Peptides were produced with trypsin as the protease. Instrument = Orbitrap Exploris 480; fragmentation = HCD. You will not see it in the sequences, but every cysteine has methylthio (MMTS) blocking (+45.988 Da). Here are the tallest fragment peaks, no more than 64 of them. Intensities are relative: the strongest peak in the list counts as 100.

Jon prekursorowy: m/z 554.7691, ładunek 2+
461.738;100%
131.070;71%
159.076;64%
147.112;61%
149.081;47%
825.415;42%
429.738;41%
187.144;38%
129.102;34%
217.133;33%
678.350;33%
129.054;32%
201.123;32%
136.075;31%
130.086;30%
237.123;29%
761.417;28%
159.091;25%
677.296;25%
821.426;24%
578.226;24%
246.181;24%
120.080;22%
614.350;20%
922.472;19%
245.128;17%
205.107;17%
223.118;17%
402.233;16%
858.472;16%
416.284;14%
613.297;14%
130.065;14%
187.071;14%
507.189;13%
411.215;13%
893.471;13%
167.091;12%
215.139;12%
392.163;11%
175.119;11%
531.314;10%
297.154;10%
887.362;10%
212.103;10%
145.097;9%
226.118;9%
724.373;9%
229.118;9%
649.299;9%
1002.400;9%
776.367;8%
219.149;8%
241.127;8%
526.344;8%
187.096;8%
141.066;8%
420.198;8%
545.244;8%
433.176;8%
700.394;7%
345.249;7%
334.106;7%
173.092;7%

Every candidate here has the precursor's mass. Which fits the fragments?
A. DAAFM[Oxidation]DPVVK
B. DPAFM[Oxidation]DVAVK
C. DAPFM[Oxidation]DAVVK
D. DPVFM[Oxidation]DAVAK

DAPFM[Oxidation]DAVVK, choice C.

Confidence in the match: high, 99%
Matched peaks:
mz,ion
147.11,y1
246.18,y2
345.25,y3
416.28,y4
531.31,y5
678.35,y6
825.42,y7
922.47,y8
461.74,y8²⁺
187.07,b2
578.23,b5
129.10,y1-H2O
130.09,y1-NH3
614.35,y6-CH4SO
761.42,y7-CH4SO
858.47,y8-CH4SO
429.74,y8-CH4SO²⁺
159.08,a2
334.11,M[Oxidation]DA internal
392.16,PFM[Oxidation] internal
433.18,M[Oxidation]DAV internal
507.19,PFM[Oxidation]D internal
677.30,PFM[Oxidation]DAV internal
120.08,imm(F)